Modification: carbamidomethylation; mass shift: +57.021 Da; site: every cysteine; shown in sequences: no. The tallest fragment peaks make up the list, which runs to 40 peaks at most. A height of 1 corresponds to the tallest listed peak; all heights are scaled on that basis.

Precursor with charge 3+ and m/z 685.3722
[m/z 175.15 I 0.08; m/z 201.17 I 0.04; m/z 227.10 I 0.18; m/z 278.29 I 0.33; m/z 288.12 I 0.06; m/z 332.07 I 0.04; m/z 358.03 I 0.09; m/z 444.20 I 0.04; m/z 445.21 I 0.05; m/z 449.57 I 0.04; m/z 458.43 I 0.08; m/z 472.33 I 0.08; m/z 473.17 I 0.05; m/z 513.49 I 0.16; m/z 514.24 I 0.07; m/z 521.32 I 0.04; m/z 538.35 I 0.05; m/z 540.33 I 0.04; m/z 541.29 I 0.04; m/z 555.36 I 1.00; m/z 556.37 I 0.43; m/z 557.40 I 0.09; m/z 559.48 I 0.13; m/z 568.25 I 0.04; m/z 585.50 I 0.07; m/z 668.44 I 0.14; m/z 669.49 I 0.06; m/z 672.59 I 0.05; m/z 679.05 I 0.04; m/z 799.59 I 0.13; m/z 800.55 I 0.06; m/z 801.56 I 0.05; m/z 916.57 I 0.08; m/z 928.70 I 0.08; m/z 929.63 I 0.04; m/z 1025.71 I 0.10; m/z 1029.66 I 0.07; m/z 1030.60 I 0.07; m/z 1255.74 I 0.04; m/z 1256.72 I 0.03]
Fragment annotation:
175.15 → y(1)+
458.43 → y(4)+
555.36 → y(5)+
278.29 → y(5)++
668.44 → y(6)+
799.59 → y(7)+
928.70 → y(8)+
1025.71 → y(9)+
513.49 → y(9)++
472.33 → b(5)+
585.50 → b(6)+
672.59 → b(7)+
801.56 → b(8)+
916.57 → b(9)+
1029.66 → b(10)+
1255.74 → b(12)+
538.35 → y(5)-NH3+
556.37 → y(5)+ 13C
669.49 → y(6)+ 13C
800.55 → y(7)+ 13C
929.63 → y(8)+ 13C
1256.72 → b(12)+ 13C
Suggested sequence: FGPGLISEDLPEMIPAVLR, 0.99
Elemental formula: C94H152N22O27S | Calculated monoisotopic mass: 2053.0918 Da | Intensity explained: 74% | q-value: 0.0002 | Protein match: Bifunctional NAD(P)H-hydrate repair enzyme (nnrE, A0AAX3WP31) | Position in protein: 483-501 | Taxon: Methylorubrum extorquens | Observed mass: 2053.095 Da | Residues the ladder does not order: F1-L5, A16-L18

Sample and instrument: The sample was sourced from Methylorubrum extorquens PA1. Recorded for this sample: strain: PA1; material: bacterial cells. Peptides were generated by digestion with trypsin. MS/MS on Orbitrap Fusion, fragmentation by HCD. Low-resolution MS/MS; allow 0.5 m/z on fragment masses.